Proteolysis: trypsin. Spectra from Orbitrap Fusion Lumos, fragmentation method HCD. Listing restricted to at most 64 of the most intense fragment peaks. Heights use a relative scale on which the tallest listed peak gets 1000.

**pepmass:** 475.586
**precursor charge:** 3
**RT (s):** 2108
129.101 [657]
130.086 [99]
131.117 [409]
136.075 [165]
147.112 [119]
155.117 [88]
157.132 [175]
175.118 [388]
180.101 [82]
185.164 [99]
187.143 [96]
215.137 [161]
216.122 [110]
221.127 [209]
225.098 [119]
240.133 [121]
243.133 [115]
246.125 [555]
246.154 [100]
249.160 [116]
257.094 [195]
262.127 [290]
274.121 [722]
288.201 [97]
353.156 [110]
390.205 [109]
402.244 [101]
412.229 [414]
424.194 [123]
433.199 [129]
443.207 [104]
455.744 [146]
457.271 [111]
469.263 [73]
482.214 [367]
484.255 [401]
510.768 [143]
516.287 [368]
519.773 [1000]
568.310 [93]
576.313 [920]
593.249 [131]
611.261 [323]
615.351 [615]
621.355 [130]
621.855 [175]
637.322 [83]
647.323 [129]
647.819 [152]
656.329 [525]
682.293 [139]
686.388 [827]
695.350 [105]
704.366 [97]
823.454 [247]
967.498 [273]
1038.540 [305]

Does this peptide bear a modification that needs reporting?
Yes. Modification list: carbamidomethylation on C2.

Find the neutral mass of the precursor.
M = (m/z − 1.00728) × 3 = 1423.736 Da.

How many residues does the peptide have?
14 amino acid residues.

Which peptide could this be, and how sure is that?
LC(+57.02)IAGSHAVNGVAR
Estimated confidence: near certain
Could also be: none close

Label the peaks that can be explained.
y(1) (175.118); internal SH (225.098); a(2) (246.125); y(2) (246.154); b(2) (274.121); internal AGSH (353.156); y(4) (402.244); y(8)++ (412.229); y(9)++ (455.744); y(10)++ (484.255); y(11)-H2O++ (510.768); y(5) (516.287); y(11)++ (519.773); y(12)++ (576.313); y(6) (615.351); y(13)-H2O++ (647.323); y(13)-NH3++ (647.819); y(13)++ (656.329); y(7) (686.388); y(8) (823.454); y(10) (967.498); y(11) (1038.540)